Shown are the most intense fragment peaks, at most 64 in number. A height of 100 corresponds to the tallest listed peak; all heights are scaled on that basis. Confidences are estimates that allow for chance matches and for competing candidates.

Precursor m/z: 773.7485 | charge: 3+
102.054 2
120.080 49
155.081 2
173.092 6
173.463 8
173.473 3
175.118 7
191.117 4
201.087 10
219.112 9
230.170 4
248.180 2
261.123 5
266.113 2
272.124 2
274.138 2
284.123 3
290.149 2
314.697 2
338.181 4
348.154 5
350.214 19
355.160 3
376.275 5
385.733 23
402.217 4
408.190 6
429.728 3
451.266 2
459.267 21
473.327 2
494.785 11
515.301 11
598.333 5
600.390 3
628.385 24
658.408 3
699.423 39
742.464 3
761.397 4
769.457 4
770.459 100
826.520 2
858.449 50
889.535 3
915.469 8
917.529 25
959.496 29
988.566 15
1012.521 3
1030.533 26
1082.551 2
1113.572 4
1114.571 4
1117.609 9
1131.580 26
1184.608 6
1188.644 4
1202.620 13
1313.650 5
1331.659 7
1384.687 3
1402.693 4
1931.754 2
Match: (+229.16)-GDLIAAFAEATATPYFIYR
Probability correct: 90%
Modified residues: a TMT 6/10/11-plex tag on the N-terminus
Formula: C107[13C]4H164N23[15N]O30
Monoisotopic mass: 2318.2150 Da
Bonds covered: 17 of 18
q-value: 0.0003
Protein match: 4-hydroxy-3-methoxy-5-polyprenylbenzoate decarboxylase (COQ4, G0S1C7)
Location: 92-110
Species: Chaetomium thermophilum
Neutral mass: 2318.224 Da
Order taken from the database: G1-D2
Peaks accounted for:
  175.118 y1
  338.181 y2
  451.266 y3
  598.333 y4
  761.397 y5
  858.449 y6
  429.728 y6++
  959.496 y7
  1030.533 y8
  1131.580 y9
  1202.620 y10
  1331.659 y11
  1402.693 y12
  402.217 b2
  515.301 b3
  628.385 b4
  699.423 b5
  770.459 b6
  917.529 b7
  988.566 b8
  1117.609 b9
  1188.644 b10
  1012.521 y8-H2O
  1113.572 y9-H2O
  1184.608 y10-H2O
  1313.650 y11-H2O
  1384.687 y12-H2O
  600.390 a4
  742.464 a6
  889.535 a7
  155.081 int. AT-H2O
  173.092 int. AT
  191.117 int. AF-CO
  201.087 int. AE
  219.112 int. AF
  261.123 int. PY
  272.124 int. AEA
  274.138 int. TAT
  290.149 int. AAF
  348.154 int. FAE
  408.190 int. PYF
  102.054 imm(E)
  120.080 imm(F)
  230.170 intact tag
  1114.571 y9-H2O isotope

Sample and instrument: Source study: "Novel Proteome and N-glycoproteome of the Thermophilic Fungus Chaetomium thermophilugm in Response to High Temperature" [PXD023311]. Sample: Thermochaetoides thermophila. Digestion enzyme: trypsin. The fragmentation method was HCD, and the measurements were made on Q Exactive Plus.